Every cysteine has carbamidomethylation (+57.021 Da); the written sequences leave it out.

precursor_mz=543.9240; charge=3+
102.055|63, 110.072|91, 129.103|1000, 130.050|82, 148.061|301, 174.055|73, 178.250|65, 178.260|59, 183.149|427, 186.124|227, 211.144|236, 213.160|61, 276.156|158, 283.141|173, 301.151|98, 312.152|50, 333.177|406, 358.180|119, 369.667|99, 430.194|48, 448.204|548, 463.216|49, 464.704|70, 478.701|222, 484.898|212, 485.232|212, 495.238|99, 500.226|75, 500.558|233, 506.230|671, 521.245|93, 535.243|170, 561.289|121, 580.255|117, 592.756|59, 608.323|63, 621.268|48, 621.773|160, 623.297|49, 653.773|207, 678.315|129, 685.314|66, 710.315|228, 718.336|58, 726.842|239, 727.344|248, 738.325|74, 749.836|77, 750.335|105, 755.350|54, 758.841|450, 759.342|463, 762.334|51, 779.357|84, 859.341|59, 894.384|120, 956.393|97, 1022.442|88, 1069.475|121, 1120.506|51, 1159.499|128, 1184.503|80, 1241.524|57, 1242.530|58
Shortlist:
* KSEISENTDASGKIE, carrying a sodium ion in place of a proton (+21.982 Da) at an undetermined site (0.30)
* anything else (0.70)
Measured neutral mass: 1628.750 Da
Fragment matches: [(148.06, "y1"), (130.05, "y1-H2O"), (1184.50, "b11"), (685.31, "b13^2+"), (102.06, "Imm-E"), (592.76, "b11^2+"), (1242.53, "b12 iso1"), (1241.52, "b12"), (621.27, "b12^2+")]

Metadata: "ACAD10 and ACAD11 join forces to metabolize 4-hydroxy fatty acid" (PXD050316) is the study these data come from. The sample was obtained from Homo sapiens. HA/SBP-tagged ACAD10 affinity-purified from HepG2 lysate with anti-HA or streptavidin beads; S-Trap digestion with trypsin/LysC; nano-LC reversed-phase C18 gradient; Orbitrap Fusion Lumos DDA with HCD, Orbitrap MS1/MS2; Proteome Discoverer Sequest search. Sample conditions: material: cell lysate affinity pull-down; extract: anti-HA pull-down. The instrument in this experiment was Orbitrap Fusion Lumos; ions were fragmented by HCD.